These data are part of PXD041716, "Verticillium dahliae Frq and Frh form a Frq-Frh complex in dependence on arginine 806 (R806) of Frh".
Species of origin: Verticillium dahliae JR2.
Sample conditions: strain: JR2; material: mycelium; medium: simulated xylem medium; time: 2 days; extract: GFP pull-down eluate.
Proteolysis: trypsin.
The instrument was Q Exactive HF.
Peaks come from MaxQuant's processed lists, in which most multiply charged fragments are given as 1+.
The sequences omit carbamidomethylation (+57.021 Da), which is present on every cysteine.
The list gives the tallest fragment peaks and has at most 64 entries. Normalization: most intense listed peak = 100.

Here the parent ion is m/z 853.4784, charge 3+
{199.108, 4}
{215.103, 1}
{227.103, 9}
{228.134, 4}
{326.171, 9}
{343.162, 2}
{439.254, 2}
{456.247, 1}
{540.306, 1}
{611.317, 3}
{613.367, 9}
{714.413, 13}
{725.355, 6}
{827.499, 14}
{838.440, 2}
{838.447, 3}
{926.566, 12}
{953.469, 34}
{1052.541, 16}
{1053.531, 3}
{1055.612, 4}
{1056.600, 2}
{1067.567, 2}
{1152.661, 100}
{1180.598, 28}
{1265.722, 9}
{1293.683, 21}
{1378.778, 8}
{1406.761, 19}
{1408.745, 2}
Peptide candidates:
  DRPEINLDVQLLPEVITPELVR	99%
PTMs: none; Calculated mass: 2557.4116 Da; Precursor error: +0.7 ppm; Cleavages seen: 13 of 21; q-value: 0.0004; Order not fixed by the main ion series: D1-I5, P18-R22
Peak annotations: y5+ 613.367 | y6+ 714.413 | y7+ 827.499 | y8+ 926.566 | y9+ 1055.612 | y10+ 1152.661 | b5+ 611.317 | b6+ 725.355 | b7+ 838.440 | b8+ 953.469 | b9+ 1052.541 | b10+ 1180.598 | b11+ 1293.683 | b12+ 1406.761 | internal TP 199.108 | internal DV 215.103 | internal PE 227.103 | internal IN 228.134 | internal PEV 326.171 | internal NLD 343.162 | internal LPEV 439.254 | internal INLD 456.247 | internal PEVIT 540.306